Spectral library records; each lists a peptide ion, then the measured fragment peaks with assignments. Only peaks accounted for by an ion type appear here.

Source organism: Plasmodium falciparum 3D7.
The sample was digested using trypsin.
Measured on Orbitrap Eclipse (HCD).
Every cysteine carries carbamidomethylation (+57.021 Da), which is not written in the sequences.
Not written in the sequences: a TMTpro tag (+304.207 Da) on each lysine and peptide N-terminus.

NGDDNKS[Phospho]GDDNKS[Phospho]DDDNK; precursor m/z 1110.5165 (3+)
305.215 100 cleaved tag
391.263 11 a1
419.258 30 b1
451.321 27 y1
476.280 7 b2
547.353 19 y2-18
565.364 60 y2
591.306 45 b3
680.391 28 y3
706.334 39 b4
795.417 19 y4
820.378 15 b5
910.442 6 y5
979.469 16 y6-98
Conf.: almost certain, 99%

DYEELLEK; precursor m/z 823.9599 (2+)
136.076 37 imm. Y
305.215 63 cleaved tag
420.242 53 b1
451.321 100 y1
555.308 5 a2
562.353 9 y2-18
580.364 41 y2
583.305 17 b2
693.448 30 y3
712.349 19 b3
806.533 8 y4
813.394 7 a4
841.391 48 b4
926.480 8 a5
935.576 7 y5
954.477 30 b5
1067.559 17 b6
Conf.: almost certain, 99%